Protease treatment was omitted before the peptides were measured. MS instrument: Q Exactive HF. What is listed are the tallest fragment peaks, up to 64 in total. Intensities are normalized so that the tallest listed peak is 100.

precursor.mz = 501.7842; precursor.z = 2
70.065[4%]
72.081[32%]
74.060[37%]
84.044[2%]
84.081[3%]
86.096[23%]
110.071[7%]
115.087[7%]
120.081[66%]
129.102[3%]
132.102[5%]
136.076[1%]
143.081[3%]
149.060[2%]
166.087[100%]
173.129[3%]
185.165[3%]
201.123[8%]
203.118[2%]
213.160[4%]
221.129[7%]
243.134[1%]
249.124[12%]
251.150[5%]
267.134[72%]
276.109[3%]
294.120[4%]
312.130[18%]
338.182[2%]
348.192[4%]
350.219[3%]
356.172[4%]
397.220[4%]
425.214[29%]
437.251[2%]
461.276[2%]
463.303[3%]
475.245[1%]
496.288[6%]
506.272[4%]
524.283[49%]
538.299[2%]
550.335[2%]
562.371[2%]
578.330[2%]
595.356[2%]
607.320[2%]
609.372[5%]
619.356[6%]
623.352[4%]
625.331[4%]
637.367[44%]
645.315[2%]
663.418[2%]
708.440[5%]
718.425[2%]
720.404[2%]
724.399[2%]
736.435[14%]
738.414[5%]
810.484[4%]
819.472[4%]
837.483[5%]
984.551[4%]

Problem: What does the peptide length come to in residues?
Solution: A total of 9 residues.

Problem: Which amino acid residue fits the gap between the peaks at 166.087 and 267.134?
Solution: The match is threonine (T): gap 101.047, residue mass 101.048.

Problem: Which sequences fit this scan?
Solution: SSHLVLVTF 99%

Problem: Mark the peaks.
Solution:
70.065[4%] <unknown>
72.081[32%] <immonium V>
74.060[37%] <immonium T>
84.044[2%] <unknown>
84.081[3%] <unknown>
86.096[23%] <immonium L/I>
110.071[7%] <immonium H>
115.087[7%] <unknown>
120.081[66%] <immonium F>
129.102[3%] <unknown>
132.102[5%] <unknown>
136.076[1%] <unknown>
143.081[3%] <unknown>
149.060[2%] <unknown>
166.087[100%] <y1>
173.129[3%] <internal VT-CO>
185.165[3%] <internal LV-CO>
201.123[8%] <internal VT>
203.118[2%] <unknown>
213.160[4%] <internal LV>
221.129[7%] <unknown>
243.134[1%] <unknown>
249.124[12%] <y2-H2O>
251.150[5%] <internal HL>
267.134[72%] <y2>
276.109[3%] <unknown>
294.120[4%] <b3-H2O>
312.130[18%] <b3>
338.182[2%] <internal SHL>
348.192[4%] <y3-H2O>
350.219[3%] <internal HLV>
356.172[4%] <unknown>
397.220[4%] <a4>
425.214[29%] <b4>
437.251[2%] <internal SHLV>
461.276[2%] <y4-H2O>
463.303[3%] <internal HLVL>
475.245[1%] <unknown>
496.288[6%] <a5>
506.272[4%] <b5-H2O>
524.283[49%] <b5>
538.299[2%] <unknown>
550.335[2%] <unknown>
562.371[2%] <unknown>
578.330[2%] <unknown>
595.356[2%] <unknown>
607.320[2%] <unknown>
609.372[5%] <a6>
619.356[6%] <b6-H2O>
623.352[4%] <unknown>
625.331[4%] <unknown>
637.367[44%] <b6>
645.315[2%] <unknown>
663.418[2%] <unknown>
708.440[5%] <a7>
718.425[2%] <b7-H2O>
720.404[2%] <unknown>
724.399[2%] <unknown>
736.435[14%] <b7>
738.414[5%] <unknown>
810.484[4%] <y7-H2O>
819.472[4%] <b8-H2O>
837.483[5%] <b8>
984.551[4%] <unknown>

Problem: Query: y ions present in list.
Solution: y1 and y2.